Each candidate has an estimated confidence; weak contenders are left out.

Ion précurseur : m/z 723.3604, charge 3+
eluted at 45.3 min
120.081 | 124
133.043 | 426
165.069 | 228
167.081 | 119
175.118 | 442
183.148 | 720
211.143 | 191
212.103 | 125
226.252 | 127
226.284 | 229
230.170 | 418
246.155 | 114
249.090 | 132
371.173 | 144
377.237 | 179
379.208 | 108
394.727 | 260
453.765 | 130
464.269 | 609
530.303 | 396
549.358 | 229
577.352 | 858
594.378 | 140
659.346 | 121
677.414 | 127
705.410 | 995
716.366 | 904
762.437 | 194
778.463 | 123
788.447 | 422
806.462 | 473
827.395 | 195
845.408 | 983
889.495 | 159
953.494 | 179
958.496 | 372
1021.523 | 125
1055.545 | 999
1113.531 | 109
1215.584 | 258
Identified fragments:
ion	m/z
y1	175.118
y2	246.155
y5	530.303
y6	659.346
y7	716.366
y8	845.408
y9	958.496
y10	1055.545
y11	1215.584
b1	377.237
b2	464.269
b3	577.352
b4	705.410
b5	806.462
b6	953.494
b7	1113.531
y8-18	827.395
b5-18	788.447
b6-64	889.495
a3	549.358
a4	677.414
a5	778.463
int(PI-28)	183.148
int(PI)	211.143
int(TM[Oxidation])	249.090
int(C[Carbamidomethyl]PI)	371.173
imm F	120.081
imm C(cam)	133.043
whole tag	230.170
Plausible peptides:
1. [TMT6plex]-FSIQTM[Oxidation]C[Carbamidomethyl]PIEGEGNIAR - 99%
Matched intensity: 86%
Bond coverage: 14 of 16
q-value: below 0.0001
Protein: Aminoacyl tRNA synthase complex-interacting multifunctional protein 2 (AIMP2, Q13155)
Residues: 199-215
Protein's organism: Homo sapiens
Order not shown by the fragments: G13-I15

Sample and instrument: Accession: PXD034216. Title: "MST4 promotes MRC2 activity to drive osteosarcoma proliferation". Taxonomy: Homo sapiens. Recorded for this sample: strain: SaOS-2; material: osteosarcoma cells; tmt mix: MST4 overexpression and empty vector control, three replicates each. The proteins were cleaved with trypsin. Setup: Orbitrap Fusion, HCD.